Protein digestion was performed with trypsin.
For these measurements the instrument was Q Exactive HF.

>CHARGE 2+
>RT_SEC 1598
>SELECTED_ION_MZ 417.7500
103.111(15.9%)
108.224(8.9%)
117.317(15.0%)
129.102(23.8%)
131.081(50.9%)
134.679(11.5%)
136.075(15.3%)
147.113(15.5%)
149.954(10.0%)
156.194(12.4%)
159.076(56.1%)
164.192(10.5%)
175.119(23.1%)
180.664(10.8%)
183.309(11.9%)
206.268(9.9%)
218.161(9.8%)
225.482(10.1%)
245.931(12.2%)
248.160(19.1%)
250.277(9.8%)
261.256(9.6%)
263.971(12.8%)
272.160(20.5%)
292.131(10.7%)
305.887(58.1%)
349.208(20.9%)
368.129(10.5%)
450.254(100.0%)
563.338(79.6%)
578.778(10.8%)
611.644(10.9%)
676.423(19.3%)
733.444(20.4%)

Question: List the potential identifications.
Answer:
1. TGLITTTK [secure]

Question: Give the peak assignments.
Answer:
129.10,y1-H2O
131.08,a2
147.11,y1
159.08,b2
248.16,y2
272.16,b3
349.21,y3
450.25,y4
563.34,y5
676.42,y6
733.44,y7

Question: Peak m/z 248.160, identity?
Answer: Assignment for m/z 248.160: y2, i.e. the last 2 residues (TK), charge 1+.

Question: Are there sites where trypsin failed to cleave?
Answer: Missed sites: 0.

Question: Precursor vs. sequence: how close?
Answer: The deviation from the calculated m/z of 417.7502 is -0.5 ppm.

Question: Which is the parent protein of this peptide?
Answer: Protocadherin Fat 2 (FAT2, Q9NYQ8), residues 412 to 419.